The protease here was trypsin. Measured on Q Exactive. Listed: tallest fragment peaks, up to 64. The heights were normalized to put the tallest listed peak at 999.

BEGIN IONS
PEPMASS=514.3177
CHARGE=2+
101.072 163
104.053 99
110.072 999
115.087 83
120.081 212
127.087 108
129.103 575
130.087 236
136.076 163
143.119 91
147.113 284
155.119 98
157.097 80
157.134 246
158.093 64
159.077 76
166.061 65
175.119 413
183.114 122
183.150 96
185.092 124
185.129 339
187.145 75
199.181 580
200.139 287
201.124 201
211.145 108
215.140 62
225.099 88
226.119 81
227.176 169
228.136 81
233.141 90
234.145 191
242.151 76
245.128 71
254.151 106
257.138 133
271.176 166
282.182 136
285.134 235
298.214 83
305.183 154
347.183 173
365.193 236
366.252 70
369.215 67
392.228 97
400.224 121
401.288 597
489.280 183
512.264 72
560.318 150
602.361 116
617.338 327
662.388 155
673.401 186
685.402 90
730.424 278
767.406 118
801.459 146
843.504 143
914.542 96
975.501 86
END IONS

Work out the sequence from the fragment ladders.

Precursor neutral mass is 1026.621 Da (m/z 514.3177, charge state 2+).

Start at 19.018 (water plus a proton) and follow the y series from the C-terminus:
y1 175.119: +156.101 = R
y 489.280: +314.161 = a mass that would fit K + W
y 617.338: +128.058 = Q
y 730.424: +113.086 = L/I
y 843.504: +113.080 = L/I
y 914.542: +71.038 = A
From the last y ion to the intact peptide (MH+): 113.09 = L/I

b-ion series, N-terminus onward, starting at 1.007 (a proton):
b2 185.129: +184.122 = a mass that would fit A + L/I
b3 298.214: +113.085 = L/I

Partial sequence: LALLQ(314.161 Da)R. Any L could be I.

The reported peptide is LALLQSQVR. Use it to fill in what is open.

SQV weighs 314.159, for the gap of 314.161.
The whole peptide comes to 1026.619 Da, against 1026.621 measured.

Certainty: very high
Marked peaks: y1 175.119, y4 489.280, y5 617.338, y6 730.424, y7 843.504, y8 914.542, b2 185.129, b3 298.214, y1-NH3 158.093, a2 157.134, Q immonium 101.072